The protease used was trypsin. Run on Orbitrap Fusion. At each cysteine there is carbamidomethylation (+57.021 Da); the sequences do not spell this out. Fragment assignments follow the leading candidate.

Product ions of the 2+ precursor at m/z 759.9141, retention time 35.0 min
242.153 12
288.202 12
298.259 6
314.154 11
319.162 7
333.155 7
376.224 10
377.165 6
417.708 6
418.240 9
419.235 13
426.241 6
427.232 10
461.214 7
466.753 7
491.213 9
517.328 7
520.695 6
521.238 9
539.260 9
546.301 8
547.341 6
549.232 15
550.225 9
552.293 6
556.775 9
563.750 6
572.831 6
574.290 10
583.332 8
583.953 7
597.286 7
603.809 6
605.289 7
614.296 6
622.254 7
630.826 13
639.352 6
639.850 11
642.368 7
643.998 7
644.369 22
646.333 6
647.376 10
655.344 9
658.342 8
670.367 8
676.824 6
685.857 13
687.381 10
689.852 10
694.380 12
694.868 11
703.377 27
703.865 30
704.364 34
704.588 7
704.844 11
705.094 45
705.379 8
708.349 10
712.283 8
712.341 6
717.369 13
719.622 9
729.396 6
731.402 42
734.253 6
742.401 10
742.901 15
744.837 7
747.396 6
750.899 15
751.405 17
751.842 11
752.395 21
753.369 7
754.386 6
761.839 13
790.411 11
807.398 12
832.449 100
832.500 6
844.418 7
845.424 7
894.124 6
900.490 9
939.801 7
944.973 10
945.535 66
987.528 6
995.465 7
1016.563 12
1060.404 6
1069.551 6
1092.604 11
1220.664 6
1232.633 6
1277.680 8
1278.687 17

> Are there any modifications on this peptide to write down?
No modifications to list.

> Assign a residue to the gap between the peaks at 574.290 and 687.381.
The spacing of 113.091 matches leucine or isoleucine (L/I), whose residue mass is 113.084.

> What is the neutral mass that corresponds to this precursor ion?
Mass (neutral) 1517.814 Da, computed as (m/z − 1.00728) × 2.

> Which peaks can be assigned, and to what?
m/z 288.202: y_2
m/z 644.369: y_5
m/z 731.402: y_6
m/z 832.449: y_7
m/z 945.535: y_8
m/z 1092.604: y_9
m/z 1220.664: y_10
m/z 1277.680: y_11
m/z 639.352: y_11 2+
m/z 703.377: y_12 2+
m/z 242.153: b_2
m/z 427.232: b_4
m/z 574.290: b_5
m/z 687.381: b_6
m/z 630.826: y_11-NH3 2+
m/z 694.868: y_12-NH3 2+
m/z 546.301: a_5
m/z 750.899: p-H2O 2+
m/z 751.405: p-NH3 2+
m/z 333.155: int. GQF
m/z 461.214: int. QGQF

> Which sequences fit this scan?
LQGQFITSQIDIR [0.99]

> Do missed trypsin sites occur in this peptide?
No.

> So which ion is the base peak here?
The peak at m/z 832.449 is assigned to y_7, which represents the last 7 residues (TSQIDIR), charge 1+.